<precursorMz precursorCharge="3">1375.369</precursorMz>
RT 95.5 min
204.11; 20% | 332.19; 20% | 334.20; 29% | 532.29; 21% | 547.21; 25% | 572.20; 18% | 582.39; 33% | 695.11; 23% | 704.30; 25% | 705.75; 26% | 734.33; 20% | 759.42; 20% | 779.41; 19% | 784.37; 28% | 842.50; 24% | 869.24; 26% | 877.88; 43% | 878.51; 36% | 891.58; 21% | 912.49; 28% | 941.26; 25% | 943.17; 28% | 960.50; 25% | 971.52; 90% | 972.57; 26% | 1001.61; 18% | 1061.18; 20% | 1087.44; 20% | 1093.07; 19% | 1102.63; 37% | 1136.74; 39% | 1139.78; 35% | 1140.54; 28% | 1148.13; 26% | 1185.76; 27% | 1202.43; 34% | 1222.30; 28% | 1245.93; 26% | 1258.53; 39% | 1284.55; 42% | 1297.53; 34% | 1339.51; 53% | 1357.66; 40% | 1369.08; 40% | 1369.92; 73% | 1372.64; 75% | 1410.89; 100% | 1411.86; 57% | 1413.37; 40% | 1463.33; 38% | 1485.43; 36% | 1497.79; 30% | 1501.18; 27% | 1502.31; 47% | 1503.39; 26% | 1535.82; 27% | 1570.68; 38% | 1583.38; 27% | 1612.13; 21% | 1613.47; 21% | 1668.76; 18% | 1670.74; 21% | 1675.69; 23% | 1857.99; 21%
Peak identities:
m/z 547.21: y4
m/z 759.42: y6 +IV
m/z 971.52: y8 +PD
m/z 1102.63: y9 +M
m/z 1357.66: y23^2+
m/z 582.39: b5
m/z 784.37: b7 +SD
m/z 912.49: b8 +Q
m/z 1139.78: b10 +QV
m/z 1297.53: b12 +SA
m/z 1410.89: b13 +L
m/z 1185.76: b21^2+
m/z 1670.74: b15 or y29^2+
m/z 972.57: y8 iso1
m/z 1411.86: b13 iso1
Peptide candidates:
1. RQPSISDQQVSALPYSDQIQQPLTNQVMPDIVMLQR - highly likely
Theoretical neutral mass: 4123.0830 Da
Share of listed intensity explained: 29%
Taxon: Mus musculus
Precursor neutral mass: 4123.085 Da
Order not fixed by the main ion series: R1-I5, S6-D7, Q9-V10, S11-A12, P14-Q21, P22-V27, P29-D30, I31-V32, M33-R36

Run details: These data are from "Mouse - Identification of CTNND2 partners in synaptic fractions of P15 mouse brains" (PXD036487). The sample analysed here came from Mus musculus. enzyme=trypsin. How were the spectra acquired? On Orbitrap Fusion, using HCD. Fragments were measured at unit resolution, so match them within 0.5 m/z.